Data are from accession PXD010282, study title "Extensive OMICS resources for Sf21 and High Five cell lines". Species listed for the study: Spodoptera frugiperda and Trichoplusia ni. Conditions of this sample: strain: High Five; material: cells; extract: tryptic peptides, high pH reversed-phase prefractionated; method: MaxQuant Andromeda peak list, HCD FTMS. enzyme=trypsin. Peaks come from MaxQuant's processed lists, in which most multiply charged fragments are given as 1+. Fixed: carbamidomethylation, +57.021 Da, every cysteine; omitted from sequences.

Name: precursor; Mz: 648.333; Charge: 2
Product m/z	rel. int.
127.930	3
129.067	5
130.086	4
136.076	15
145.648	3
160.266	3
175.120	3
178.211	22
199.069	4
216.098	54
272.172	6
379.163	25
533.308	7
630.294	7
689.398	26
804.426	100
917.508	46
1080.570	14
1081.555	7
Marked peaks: 804.43 y8; 216.10 b2; 917.51 y9; 689.40 y7; 379.16 b3; 136.08 Imm-Y; 1080.57 y10; 533.31 y5; 199.07 b2-NH3; 175.12 y1
Peptide: TNYLN[Deamidated]GVISASR
Confidence: 99%
Alternatives: nothing close
Mods: deamidation on N5
Intensity explained: 83%
Cleavages seen: 6 of 11
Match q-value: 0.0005
From protein: Transcription elongation factor (LOC113500941, A0A7E5WB76)
Location: 196-207
Observed mass: 1294.651 Da
Residues the ladder does not order: T1-N2, G6-V7, I8-S11